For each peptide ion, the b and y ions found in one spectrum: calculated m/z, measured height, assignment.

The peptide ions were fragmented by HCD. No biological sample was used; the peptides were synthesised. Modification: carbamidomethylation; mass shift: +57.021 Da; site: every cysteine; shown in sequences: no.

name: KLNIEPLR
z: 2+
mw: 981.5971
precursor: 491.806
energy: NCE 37
|m/e|RA|assignment|
|:-:|:-:|:-:|
|175.119|29|y1|
|242.186|7|b2|
|356.229|2|b3|
|385.256|51|y3|
|469.313|1|b4|
|514.298|22|y4|
|598.356|3|b5|
|627.382|26|y5|
|695.409|1|b6|
|741.425|100|y6|
|808.493|1|b7|
|854.509|66|y7|
$$$$

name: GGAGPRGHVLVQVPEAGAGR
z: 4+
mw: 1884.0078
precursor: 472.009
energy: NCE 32
|m/e|RA|assignment|
|:-:|:-:|:-:|
|175.119|9|y1|
|216.122|2|y5^2+|
|232.140|4|y2|
|301.503|1|b10^3+|
|303.178|7|y3|
|329.169|43|y7^2+|
|345.675|15|b8^2+|
|360.199|41|y4|
|395.209|63|b9^2+|
|431.236|84|y5|
|451.751|100|b10^2+|
|501.286|71|b11^2+|
|560.279|42|y6|
|565.315|82|b12^2+|
|614.849|16|b13^2+|
|657.331|61|y7|
|690.343|20|b8|
|727.897|1|b15^2+|
|789.411|18|b9|
|902.495|12|b10|
|1001.564|12|b11|
|1129.623|1|b12|
$$$$

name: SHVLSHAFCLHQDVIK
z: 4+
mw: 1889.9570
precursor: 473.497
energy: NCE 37
|m/e|RA|assignment|
|:-:|:-:|:-:|
|147.113|34|y1|
|225.098|100|b2|
|260.197|11|y2|
|324.167|34|b3|
|331.174|23|b6^2+|
|338.180|2|y8^3+|
|359.265|6|y3|
|366.693|13|b7^2+|
|370.208|2|y6^2+|
|437.251|12|b4|
|440.227|5|b8^2+|
|456.568|2|y11^3+|
|473.231|4|b12^3+|
|474.292|4|y4|
|506.766|6|y8^2+|
|511.574|18|b13^3+|
|520.243|8|b9^2+|
|524.283|9|b5|
|580.300|2|y9^2+|
|602.351|6|y5|
|615.819|4|y10^2+|
|645.314|2|b11^2+|
|661.342|4|b6|
|684.348|1|y11^2+|
|732.379|4|b7|
|739.410|8|y6|
|766.857|4|b13^2+|
|852.494|4|y7|
|1012.524|2|y8|
|1152.562|1|b10|
|1159.593|1|y9|
|1230.630|2|y10|
$$$$

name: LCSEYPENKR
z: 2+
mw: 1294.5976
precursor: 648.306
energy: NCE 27
|m/e|RA|assignment|
|:-:|:-:|:-:|
|175.119|6|y1|
|274.122|39|b2|
|303.214|2|y2|
|322.180|1|y5^2+|
|361.154|7|b3|
|403.711|3|y6^2+|
|417.257|5|y3|
|468.233|1|y7^2+|
|490.197|10|b4|
|511.749|15|y8^2+|
|546.299|2|y4|
|591.764|63|y9^2+|
|643.352|86|y5|
|653.260|5|b5|
|806.416|38|y6|
|935.458|18|y7|
|1022.490|100|y8|
|1182.521|6|y9|
$$$$

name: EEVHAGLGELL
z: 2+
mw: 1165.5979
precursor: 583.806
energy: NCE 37
|m/e|RA|assignment|
|:-:|:-:|:-:|
|132.102|58|y1|
|245.186|42|y2|
|259.092|8|b2|
|358.161|2|b3|
|495.220|43|b4|
|566.257|45|b5|
|623.278|35|b6|
|736.362|29|b7|
|793.384|42|b8|
|922.427|100|b9|
|1035.510|7|b10|
$$$$

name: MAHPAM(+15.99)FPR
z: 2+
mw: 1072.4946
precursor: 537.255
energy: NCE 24
|m/e|RA|assignment|
|:-:|:-:|:-:|
|203.085|1|b2|
|272.172|2|y2|
|340.144|78|b3|
|367.686|9|y6^2+|
|436.216|89|y7^2+|
|437.197|1|b4|
|471.734|5|y8^2+|
|508.234|1|b5|
|637.313|4|y5|
|655.269|1|b6|
|734.365|100|y6|
|802.337|2|b7|
|871.424|4|y7|
$$$$

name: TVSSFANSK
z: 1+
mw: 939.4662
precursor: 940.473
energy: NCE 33
|m/e|RA|assignment|
|:-:|:-:|:-:|
|147.113|12|y1|
|201.123|42|b2|
|234.145|33|y2|
|288.155|15|b3|
|348.188|96|y3|
|419.225|100|y4|
|522.256|9|b5|
|566.293|51|y5|
|593.293|10|b6|
|653.325|42|y6|
|707.336|7|b7|
|740.357|88|y7|
|794.368|10|b8|
|839.426|8|y8|
$$$$

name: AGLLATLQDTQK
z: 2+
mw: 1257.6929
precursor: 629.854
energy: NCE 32
|m/e|RA|assignment|
|:-:|:-:|:-:|
|129.066|2|b2|
|147.113|5|y1|
|242.150|90|b3|
|275.171|6|y2|
|355.234|15|b4|
|366.698|1|y6^2+|
|376.219|18|y3|
|417.222|1|y7^2+|
|426.271|5|b5|
|452.740|1|y8^2+|
|491.246|19|y4|
|527.319|3|b6|
|619.305|26|y5|
|640.403|1|b7|
|732.389|30|y6|
|833.436|78|y7|
|904.473|100|y8|
|1017.557|29|y9|
|1130.642|1|y10|
|1187.663|1|y11|
$$$$

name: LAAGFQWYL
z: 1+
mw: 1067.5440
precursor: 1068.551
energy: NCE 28
|m/e|RA|assignment|
|:-:|:-:|:-:|
|295.165|18|y2|
|313.187|16|b4|
|460.255|43|b5|
|481.245|24|y3|
|588.314|83|b6|
|609.303|31|y4|
|756.372|19|y5|
|774.393|100|b7|
|937.457|50|b8|
$$$$

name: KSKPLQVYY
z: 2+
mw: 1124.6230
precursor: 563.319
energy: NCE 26
|m/e|RA|assignment|
|:-:|:-:|:-:|
|182.081|29|y1|
|216.134|11|b2|
|341.716|4|b6^2+|
|344.229|16|b3|
|345.145|87|y2|
|391.250|29|b7^2+|
|444.213|5|y3|
|455.755|2|y7^2+|
|472.782|61|b8^2+|
|554.366|4|b5|
|572.271|3|y4|
|682.425|28|b6|
|781.493|100|b7|
|910.503|5|y7|
|944.556|29|b8|
|997.535|23|y8|
$$$$

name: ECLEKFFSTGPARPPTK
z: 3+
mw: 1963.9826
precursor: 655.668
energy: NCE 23
|m/e|RA|assignment|
|:-:|:-:|:-:|
|147.113|31|y1|
|290.081|37|b2|
|383.732|77|y7^2+|
|403.165|7|b3|
|412.243|73|y8^2+|
|442.266|28|y4|
|462.767|35|y9^2+|
|506.283|30|y10^2+|
|521.239|7|b8^2+|
|532.207|16|b4|
|579.817|14|y11^2+|
|600.274|18|b10^2+|
|653.351|28|y12^2+|
|669.404|14|y6|
|717.399|38|y13^2+|
|762.369|25|b13^2+|
|766.457|94|y7|
|781.920|54|y14^2+|
|807.371|14|b6|
|823.478|49|y8|
|838.462|100|y15^2+|
|909.946|42|b16^2+|
|918.477|13|y16^2+|
|954.439|14|b7|
|1011.558|11|y10|
|1041.471|12|b8|
|1142.519|12|b9|
|1199.540|11|b10|
$$$$

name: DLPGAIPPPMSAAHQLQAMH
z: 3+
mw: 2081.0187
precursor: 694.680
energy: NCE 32
|m/e|RA|assignment|
|:-:|:-:|:-:|
|156.077|33|y1|
|229.118|7|b2|
|287.117|4|y2|
|358.154|4|y3|
|383.193|3|b4|
|454.230|11|b5|
|486.213|3|y4|
|599.297|3|y5|
|661.311|16|y12^2+|
|709.837|56|y13^2+|
|758.363|100|y14^2+|
|864.414|3|y7|
|935.452|3|y8|
|1321.614|15|y12|
$$$$

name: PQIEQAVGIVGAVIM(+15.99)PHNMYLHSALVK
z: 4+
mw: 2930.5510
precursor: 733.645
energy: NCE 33
|m/e|RA|assignment|
|:-:|:-:|:-:|
|147.113|34|y1|
|226.119|78|b2|
|339.203|37|b3|
|468.245|34|b4|
|517.334|12|y5|
|596.304|24|b5|
|656.845|18|y11^2+|
|667.341|85|b6|
|705.372|62|y12^2+|
|766.409|49|b7|
|778.889|25|y13^2+|
|835.431|44|y14^2+|
|884.966|15|y15^2+|
|920.484|46|y16^2+|
|936.515|53|b9|
|948.995|100|y17^2+|
|998.529|48|y18^2+|
|1083.582|16|y20^2+|
|1409.736|37|y12|
$$$$

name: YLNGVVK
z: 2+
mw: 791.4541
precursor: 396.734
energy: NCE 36
|m/e|RA|assignment|
|:-:|:-:|:-:|
|147.113|59|y1|
|246.181|100|y2|
|277.155|9|b2|
|345.250|7|y3|
|402.271|24|y4|
|448.219|2|b4|
|516.314|44|y5|
|629.398|28|y6|
$$$$